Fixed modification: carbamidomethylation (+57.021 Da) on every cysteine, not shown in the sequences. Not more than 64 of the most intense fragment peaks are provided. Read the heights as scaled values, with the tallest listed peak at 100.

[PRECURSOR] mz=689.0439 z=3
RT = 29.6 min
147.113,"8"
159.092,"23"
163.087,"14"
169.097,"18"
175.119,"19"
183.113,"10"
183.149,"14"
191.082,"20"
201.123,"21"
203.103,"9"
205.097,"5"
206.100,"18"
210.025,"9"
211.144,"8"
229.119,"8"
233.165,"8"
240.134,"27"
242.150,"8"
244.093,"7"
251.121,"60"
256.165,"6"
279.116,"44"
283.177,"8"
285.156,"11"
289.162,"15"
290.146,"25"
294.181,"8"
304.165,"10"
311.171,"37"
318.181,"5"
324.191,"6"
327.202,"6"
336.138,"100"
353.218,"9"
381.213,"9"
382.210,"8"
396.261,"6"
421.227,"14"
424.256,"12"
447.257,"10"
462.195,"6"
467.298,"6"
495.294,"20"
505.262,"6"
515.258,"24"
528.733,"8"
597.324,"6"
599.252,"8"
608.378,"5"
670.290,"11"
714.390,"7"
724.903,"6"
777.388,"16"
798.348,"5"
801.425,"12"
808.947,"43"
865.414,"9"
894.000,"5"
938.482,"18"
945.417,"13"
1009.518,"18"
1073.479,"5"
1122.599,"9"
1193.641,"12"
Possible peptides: {"MFGLPAAAIAIAHSAKPENR": 0.99}
Modifications: none
Chemical formula: C92H149N27O25S
Calculated monoisotopic mass: 2064.0939 Da
Precursor mass error: +7.7 ppm
Bond coverage: 13 of 19
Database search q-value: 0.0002
Source protein: PTS system glucose-specific EIICB component (ptsG, A0AAW4B6E1)
Residues: 256-275
Protein's organism: Vibrio anguillarum
Order not fixed by the main ion series: M1-F2, P5-A6, A7-I9, A15-K16, P17-E18
Matched peaks:
m/z 169.097: PA internal
m/z 175.119: y1
m/z 183.149: LP-28 internal
m/z 205.097: FG internal
m/z 211.144: LP internal
m/z 240.134: PAA internal
m/z 244.093: EN internal
m/z 251.121: a2
m/z 256.165: AAI internal
m/z 279.116: b2
m/z 289.162: y2
m/z 311.171: PAAA internal
m/z 318.181: FGL internal
m/z 327.202: AAAI internal
m/z 336.138: b3
m/z 353.218: LPAA internal
m/z 424.256: PAAAI internal
m/z 495.294: PAAAIA internal
m/z 505.262: y9^2+
m/z 515.258: y4
m/z 597.324: y11^2+
m/z 714.390: y6
m/z 724.903: y14^2+
m/z 801.425: y7
m/z 808.947: y16^2+
m/z 894.000: y18^2+
m/z 938.482: y8
m/z 1009.518: y9
m/z 1122.599: y10
m/z 1193.641: y11

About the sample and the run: The biological material was derived from Vibrio anguillarum. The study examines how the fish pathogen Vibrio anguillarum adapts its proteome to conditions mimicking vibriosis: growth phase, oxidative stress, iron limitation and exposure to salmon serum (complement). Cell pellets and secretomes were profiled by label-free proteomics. Protein cleavage by trypsin. Acquisition details: instrument Q Exactive, fragmentation HCD.